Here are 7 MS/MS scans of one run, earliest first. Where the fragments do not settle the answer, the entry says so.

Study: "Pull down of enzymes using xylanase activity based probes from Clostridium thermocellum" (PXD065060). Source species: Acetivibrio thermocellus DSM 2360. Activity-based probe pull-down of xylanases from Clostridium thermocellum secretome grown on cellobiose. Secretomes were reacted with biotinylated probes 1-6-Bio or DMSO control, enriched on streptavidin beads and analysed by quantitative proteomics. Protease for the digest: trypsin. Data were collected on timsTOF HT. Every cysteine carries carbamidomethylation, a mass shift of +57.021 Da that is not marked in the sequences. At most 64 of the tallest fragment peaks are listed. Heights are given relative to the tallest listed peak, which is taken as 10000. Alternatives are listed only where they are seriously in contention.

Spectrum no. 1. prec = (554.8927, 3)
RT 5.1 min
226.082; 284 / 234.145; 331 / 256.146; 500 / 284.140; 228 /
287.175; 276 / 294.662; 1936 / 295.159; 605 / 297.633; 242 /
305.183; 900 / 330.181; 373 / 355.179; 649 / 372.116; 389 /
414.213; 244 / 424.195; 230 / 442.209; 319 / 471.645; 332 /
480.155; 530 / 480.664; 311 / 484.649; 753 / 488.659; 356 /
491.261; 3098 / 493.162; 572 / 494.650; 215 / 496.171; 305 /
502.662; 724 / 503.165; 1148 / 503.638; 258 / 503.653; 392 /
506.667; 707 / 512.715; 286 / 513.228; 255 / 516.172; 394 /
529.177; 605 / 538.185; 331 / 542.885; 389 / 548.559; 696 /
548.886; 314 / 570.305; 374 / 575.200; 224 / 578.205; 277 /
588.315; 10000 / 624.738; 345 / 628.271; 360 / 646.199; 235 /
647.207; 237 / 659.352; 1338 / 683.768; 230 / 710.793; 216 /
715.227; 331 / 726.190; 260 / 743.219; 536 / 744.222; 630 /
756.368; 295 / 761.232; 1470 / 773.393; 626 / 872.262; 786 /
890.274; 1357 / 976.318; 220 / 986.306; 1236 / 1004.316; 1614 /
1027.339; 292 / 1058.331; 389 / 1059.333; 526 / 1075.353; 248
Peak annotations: y2+ +SK 234.15, y3+ +A 305.18, y4+ +W 491.26, y5+ +P 588.32, y5++ 294.66, y6+ +A 659.35, y6++ 330.18, y7+ +N 773.39, b5+ 646.20, b6+ +D 761.23, b7+ +E 890.27, b8+ +N 1004.32, b9+ +A 1075.35, y3-H2O+ 287.18, y5-H2O+ 570.31, y7-NH3+ 756.37, b6-H2O+ 743.22, b7-H2O+ 872.26, b8-H2O+ 986.31, b9-NH3+ 1058.33, a8+ 976.32, prec-H2O+++ 548.89, internal-PW-CO 256.15, internal-PW 284.14, internal-APW 355.18, internal-PWAS 442.21
Sequence: ENYSQDENAPWASK with an aluminium ion in place of three protons (+23.958 Da); the site is not settled
How sure: 0.90

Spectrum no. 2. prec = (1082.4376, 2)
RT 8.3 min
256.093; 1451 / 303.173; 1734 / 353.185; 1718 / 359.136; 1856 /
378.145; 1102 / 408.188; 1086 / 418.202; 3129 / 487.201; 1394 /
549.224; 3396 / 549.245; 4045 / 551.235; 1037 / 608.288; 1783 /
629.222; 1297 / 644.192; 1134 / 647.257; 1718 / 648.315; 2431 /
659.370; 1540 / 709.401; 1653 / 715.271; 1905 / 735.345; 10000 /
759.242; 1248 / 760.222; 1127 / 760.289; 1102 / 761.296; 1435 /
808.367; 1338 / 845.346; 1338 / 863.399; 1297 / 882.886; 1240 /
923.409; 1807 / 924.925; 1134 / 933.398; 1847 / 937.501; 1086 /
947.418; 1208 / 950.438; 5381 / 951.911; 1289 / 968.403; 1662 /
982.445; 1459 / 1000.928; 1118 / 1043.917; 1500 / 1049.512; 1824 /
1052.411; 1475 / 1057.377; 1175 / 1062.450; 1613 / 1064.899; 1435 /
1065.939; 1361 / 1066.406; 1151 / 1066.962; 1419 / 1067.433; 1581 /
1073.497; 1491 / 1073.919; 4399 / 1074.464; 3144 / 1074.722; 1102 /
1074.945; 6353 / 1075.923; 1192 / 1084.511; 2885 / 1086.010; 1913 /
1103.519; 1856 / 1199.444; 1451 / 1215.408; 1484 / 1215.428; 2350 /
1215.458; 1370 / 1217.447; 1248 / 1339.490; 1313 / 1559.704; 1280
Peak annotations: y2+ +QR 303.17, y3+ +D 418.20, y4+ +M 549.25, y5+ +V 648.32, y6+ +S 735.35, y7+ +Q 863.40, y8+ +S 950.44, y9+ +V 1049.51, b5+ 644.19, y8-NH3+ 933.40, b3-H2O+ 359.14, b4-H2O+ 487.20, prec-NH3++ 1073.92
Sequence: DNFQDNGNWVSQSVMDQR + an aluminium ion in place of three protons (+23.958 Da) (site open)
How sure: 0.90

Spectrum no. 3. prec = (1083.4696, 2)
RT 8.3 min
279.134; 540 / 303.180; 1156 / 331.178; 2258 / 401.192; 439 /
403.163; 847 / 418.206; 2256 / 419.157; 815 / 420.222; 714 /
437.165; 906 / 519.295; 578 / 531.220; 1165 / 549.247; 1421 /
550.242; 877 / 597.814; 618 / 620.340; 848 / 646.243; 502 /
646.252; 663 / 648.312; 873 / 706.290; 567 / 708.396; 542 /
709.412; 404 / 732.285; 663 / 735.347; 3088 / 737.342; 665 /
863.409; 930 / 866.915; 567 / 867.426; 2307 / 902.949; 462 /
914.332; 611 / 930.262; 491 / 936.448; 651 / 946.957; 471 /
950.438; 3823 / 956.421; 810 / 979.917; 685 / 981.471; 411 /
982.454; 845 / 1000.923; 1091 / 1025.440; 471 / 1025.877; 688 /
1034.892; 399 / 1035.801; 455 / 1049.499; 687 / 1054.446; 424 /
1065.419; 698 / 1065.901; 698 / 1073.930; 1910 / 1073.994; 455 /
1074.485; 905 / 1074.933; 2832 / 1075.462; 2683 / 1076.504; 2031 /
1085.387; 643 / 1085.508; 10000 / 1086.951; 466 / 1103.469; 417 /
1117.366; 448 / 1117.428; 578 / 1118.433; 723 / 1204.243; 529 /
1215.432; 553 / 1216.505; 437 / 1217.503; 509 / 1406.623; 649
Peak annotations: y2+ +QR 303.18, y3+ +D 418.21, y4+ +M 549.25, y5+ +V 648.31, y6+ +S 735.35, y7+ +Q 863.41, y8+ +S 950.44, y9+ +V 1049.50, b3+ +(+26.02)-DNF 403.16, b4+ +Q 531.22, b5+ +D 646.24, b9+ 1117.43, b10+ +V 1216.51, b8-NH3+ 914.33, prec-H2O++ 1074.49, b9+ M+1 1118.43, b10+ M+1 1217.50
Sequence: (+26.02)-DNFQDNGNWVSQSVMDQR
How sure: 0.85
Runners-up: none of these 0.15

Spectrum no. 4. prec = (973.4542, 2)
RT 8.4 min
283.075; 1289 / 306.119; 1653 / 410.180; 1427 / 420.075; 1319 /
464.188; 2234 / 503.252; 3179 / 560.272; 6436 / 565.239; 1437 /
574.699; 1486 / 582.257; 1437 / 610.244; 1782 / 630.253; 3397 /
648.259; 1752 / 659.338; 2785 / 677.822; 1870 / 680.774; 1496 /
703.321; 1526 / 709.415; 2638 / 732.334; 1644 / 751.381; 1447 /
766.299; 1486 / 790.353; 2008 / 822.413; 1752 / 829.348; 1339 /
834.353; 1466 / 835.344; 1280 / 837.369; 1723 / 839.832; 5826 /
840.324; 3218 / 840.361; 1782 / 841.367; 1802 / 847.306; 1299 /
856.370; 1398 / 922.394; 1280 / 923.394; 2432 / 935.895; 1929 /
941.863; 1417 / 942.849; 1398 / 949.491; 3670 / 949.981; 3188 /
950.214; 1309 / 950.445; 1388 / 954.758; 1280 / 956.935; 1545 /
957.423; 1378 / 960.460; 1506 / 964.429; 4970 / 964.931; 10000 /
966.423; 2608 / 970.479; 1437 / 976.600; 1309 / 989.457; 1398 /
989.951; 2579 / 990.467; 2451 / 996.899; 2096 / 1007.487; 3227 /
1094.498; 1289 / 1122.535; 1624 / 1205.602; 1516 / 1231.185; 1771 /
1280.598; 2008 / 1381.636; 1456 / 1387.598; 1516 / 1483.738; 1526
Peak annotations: -
Sequence: no confident match

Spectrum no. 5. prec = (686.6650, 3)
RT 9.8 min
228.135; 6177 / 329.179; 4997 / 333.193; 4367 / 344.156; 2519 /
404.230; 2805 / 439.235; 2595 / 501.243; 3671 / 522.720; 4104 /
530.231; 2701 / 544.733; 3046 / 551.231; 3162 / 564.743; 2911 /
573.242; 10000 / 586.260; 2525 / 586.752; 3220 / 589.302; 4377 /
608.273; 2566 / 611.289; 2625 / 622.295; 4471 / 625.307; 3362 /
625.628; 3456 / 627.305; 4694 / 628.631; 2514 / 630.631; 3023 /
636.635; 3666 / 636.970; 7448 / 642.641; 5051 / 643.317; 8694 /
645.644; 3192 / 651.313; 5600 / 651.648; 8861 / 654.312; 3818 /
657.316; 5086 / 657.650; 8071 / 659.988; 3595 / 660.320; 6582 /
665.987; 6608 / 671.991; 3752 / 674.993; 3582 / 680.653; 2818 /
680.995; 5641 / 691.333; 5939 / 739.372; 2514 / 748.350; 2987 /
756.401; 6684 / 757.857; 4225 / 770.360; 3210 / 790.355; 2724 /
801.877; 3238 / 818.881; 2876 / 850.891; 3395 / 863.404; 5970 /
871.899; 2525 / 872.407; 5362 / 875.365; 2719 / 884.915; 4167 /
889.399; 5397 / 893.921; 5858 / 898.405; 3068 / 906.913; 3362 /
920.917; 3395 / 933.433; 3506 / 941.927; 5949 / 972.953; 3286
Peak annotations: y2+ +WK 333.19, y3+ +A 404.23, y5+ +AN 589.30, y10++ 544.73, y17++ 972.95, b2+ +IN 228.14, b3+ +T 329.18, b5+ +QW 643.32, b6+ +L 756.40, y4-NH3+ 501.24, y11-H2O++ 586.26, y11-NH3++ 586.75, y16-H2O++ 906.91, b4-H2O+ 439.24, b5-H2O+ 625.31, b6-NH3+ 739.37, prec-H2O+++ 680.65, prec-NH3+++ 681.00, internal-NTQ 344.16, internal-NTQW 530.23
Sequence: INTQWLLTSGTTEANAWK plus an aluminium ion in place of three protons (+23.958 Da), site not determined
How sure: 0.90

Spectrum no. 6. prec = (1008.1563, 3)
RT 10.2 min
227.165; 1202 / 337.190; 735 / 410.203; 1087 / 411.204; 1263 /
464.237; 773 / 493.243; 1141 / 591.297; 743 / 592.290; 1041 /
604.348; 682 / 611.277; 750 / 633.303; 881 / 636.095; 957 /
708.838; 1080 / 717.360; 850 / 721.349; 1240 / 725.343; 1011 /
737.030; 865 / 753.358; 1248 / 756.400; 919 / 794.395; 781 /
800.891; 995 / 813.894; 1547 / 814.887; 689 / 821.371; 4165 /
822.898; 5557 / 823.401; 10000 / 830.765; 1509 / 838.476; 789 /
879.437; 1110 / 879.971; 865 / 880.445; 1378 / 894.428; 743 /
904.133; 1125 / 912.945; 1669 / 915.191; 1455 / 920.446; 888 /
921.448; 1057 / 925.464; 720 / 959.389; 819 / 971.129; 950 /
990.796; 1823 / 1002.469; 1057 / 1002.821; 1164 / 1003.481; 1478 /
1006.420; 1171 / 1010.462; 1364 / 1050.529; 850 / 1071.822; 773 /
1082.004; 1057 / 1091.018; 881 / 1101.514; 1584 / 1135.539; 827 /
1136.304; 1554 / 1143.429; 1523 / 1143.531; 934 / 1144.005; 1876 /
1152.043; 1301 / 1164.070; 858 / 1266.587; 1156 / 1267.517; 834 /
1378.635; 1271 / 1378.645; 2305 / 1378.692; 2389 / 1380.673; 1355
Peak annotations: y6+ 591.30, y8+ +TE 821.37, y9+ +V 920.45, y14++ 717.36, y16++ +PN 822.90, y17++ +I 879.44, b6+ 611.28, b12++ 633.30, b13+ +I 1378.65, b17++ 894.43, b19++ +TD 1002.47, b22++ +VVT 1152.04, y14-NH3++ 708.84, y16-H2O++ 813.89, b22-NH3++ 1143.53, internal-PNPT 410.20, y16++ M+1 823.40
Sequence: EN(-17.03)GVEVVHFDGVIPNPTTDVVTEGANMAK
How sure: 0.35
Runners-up: none of these 0.65

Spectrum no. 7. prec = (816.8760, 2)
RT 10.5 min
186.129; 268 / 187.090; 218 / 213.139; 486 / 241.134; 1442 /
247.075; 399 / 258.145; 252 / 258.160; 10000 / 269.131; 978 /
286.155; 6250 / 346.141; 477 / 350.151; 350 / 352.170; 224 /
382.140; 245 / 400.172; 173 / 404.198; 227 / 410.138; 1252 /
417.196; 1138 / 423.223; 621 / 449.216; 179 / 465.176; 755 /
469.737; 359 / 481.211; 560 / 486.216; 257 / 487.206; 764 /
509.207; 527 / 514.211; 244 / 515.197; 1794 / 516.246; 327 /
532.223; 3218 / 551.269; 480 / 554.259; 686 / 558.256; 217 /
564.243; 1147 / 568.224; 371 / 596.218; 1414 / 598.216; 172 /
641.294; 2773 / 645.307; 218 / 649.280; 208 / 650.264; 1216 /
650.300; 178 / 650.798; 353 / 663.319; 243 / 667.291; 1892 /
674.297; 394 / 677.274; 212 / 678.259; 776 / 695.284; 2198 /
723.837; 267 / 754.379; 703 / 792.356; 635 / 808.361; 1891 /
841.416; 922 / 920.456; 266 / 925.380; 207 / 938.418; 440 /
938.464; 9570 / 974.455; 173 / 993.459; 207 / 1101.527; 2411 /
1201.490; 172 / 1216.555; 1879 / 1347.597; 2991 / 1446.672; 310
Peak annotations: y3+ +FEK 423.22, y4+ +M 554.26, y5+ +S 641.29, y6+ +I 754.38, y7+ +S 841.42, y8+ +P 938.46, y8++ 469.74, y9+ +Y 1101.53, y9++ 551.27, y10+ +D 1216.56, y11+ +M 1347.60, y11++ 674.30, y12+ +V 1446.67, y12++ 723.84, b2+ +WV 286.16, b3+ +M 417.20, b4+ +D 532.22, b5+ +Y 695.28, y2-H2O+ 258.15, y8-H2O+ 920.46, b4-H2O+ 514.21, b5-H2O+ 677.27, b8-H2O+ 974.46, a2+ 258.16, a5+ 667.29, prec-NH3++ 808.36, internal-MD 247.08, internal-VMD 346.14, internal-MDY 410.14, internal-VMDY 509.21, internal-PSISM 516.25, internal-PSISMF 663.32
Sequence: WVMDYPSISMFEK
How sure: 0.99